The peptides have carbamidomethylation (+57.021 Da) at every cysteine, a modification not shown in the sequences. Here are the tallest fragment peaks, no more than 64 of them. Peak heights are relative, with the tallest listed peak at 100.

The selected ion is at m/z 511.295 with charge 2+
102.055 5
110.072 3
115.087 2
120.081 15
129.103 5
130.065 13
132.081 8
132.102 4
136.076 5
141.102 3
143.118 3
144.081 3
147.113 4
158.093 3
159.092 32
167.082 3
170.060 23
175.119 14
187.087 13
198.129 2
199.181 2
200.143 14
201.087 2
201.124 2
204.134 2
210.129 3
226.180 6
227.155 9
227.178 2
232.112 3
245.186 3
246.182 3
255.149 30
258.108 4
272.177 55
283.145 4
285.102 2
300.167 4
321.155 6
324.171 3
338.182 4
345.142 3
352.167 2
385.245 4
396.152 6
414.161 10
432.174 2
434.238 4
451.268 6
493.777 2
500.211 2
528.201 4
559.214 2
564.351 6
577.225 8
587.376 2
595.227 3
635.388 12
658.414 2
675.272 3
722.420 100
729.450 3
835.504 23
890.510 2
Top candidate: WISALLYR
Confidence in the match: firm
Alternative assignments: none in contention
Modified residues: none
Calculated mass: 1020.5757 Da
Cleavages seen: 7 of 7
Stretches of unproven order: none
Peak annotations: 136.076 is Y immonium, 158.093 is y1-NH3, 159.092 is W immonium, 175.119 is y1, 199.181 is int LL-CO, 201.124 is int IS, 227.178 is int LL, 272.177 is a2, 300.167 is b2, 321.155 is y2-NH3, 338.182 is y2, 385.245 is int ISAL, 434.238 is y3-NH3, 451.268 is y3, 564.351 is y4, 635.388 is y5, 722.420 is y6, 835.504 is y7

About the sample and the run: Digestion was done with trypsin. Tandem mass spectra were obtained on Q Exactive.